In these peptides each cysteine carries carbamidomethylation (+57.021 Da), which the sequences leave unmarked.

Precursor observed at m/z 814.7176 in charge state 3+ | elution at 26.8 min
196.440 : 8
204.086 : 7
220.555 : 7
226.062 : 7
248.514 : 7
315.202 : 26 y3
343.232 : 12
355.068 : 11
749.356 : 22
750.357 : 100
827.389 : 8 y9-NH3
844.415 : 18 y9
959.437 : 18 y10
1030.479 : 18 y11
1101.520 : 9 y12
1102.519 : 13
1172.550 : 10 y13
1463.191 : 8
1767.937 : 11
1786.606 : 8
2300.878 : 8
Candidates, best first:
- TNGDVSAKPDGEVAAADGNGTAEPAK [0.60]

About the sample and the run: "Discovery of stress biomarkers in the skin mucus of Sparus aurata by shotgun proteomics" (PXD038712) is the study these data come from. Species sampled: Sparus aurata. The sample: material: skin mucus; treatment: hypoxia. Proteins were subjected to digestion with trypsin. Spectrometer: Q Exactive.